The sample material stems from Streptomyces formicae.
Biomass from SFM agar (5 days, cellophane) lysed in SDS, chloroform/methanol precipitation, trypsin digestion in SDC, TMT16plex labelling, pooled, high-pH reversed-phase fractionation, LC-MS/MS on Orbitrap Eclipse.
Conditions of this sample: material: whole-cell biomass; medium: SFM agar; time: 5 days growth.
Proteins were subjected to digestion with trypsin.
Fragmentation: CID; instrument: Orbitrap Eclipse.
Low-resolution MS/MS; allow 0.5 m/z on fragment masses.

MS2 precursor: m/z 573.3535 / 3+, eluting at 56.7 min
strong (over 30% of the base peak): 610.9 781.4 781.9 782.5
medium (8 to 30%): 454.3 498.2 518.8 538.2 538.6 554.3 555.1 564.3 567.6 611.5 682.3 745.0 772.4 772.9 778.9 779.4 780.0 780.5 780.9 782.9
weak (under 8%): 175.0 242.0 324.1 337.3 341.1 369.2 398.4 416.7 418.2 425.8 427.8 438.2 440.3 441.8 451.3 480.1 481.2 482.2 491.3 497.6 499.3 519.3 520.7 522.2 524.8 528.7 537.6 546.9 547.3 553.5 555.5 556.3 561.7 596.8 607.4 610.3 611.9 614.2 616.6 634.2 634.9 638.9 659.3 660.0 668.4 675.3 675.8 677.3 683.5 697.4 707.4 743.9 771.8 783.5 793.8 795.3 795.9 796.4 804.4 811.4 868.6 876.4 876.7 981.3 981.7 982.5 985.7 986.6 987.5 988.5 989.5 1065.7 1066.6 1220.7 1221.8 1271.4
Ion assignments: 175.0 y1 | 498.2 y4 | 682.3 y6 | 811.4 y7 | 981.7 y9 | 369.2 b1²⁺ | 518.8 b4²⁺ | 554.3 b5²⁺ | 1220.7 b6 | 610.9 b6²⁺ | 772.9 b9²⁺ | 481.2 y4-NH3 | 454.3 b3²⁺ or y8-NH3²⁺ | 567.6 parent-H2O³⁺ | 499.3 y4 iso1 | 683.5 y6 iso1 | 1221.8 b6 iso1
First choice: [+304.2071]-K[+304.2071]GLEAIPPER (near certain)
Calculated mass: 1717.0384 Da
Cleavages seen: 6 of 9
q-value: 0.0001
Protein match: 5-methyltetrahydropteroyltriglutamate--homocysteine methyltransferase (metE, A0A291QLD3)
Taxon: Streptomyces formicae
Precursor neutral mass: 1717.039 Da
Residues whose order the peaks leave open: G2-L3, P7-E9